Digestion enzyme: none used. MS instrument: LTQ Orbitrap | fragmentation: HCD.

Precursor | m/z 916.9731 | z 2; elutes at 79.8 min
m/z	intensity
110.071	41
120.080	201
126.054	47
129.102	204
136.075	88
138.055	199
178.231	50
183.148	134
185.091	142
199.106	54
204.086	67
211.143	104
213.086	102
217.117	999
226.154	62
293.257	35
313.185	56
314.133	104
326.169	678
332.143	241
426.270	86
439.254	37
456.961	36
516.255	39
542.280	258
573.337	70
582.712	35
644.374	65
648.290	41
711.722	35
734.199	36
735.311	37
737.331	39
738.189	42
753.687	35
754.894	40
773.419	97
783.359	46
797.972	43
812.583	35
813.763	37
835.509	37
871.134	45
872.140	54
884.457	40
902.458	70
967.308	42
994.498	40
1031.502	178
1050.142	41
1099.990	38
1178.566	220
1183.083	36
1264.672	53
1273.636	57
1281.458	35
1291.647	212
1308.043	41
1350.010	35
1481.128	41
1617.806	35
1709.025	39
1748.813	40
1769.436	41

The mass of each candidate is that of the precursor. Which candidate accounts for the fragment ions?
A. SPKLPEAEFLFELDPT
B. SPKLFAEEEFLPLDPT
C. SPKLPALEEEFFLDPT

Candidate B. Matched b and y ions stand at 5 for A, 14 for B and 5 for C.

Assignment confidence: 99%
Interpreted peaks:
m/z 217.117: y2
m/z 326.169: PLD internal
m/z 542.280: y5
m/z 332.143: y3
m/z 1178.566: b10
m/z 1291.647: b11
m/z 120.080: imm(F)
m/z 1031.502: b9
m/z 185.091: b2
m/z 183.148: LP-CO internal
m/z 314.133: y3-H2O
m/z 211.143: LP internal
m/z 213.086: DP internal
m/z 773.419: b7
m/z 426.270: b4
m/z 573.337: b5
m/z 902.458: b8
m/z 644.374: b6
m/z 226.154: PK internal
m/z 1273.636: b11-H2O
m/z 313.185: b3
m/z 199.106: y2-H2O
m/z 516.255: b9^2+
m/z 439.254: LPLD internal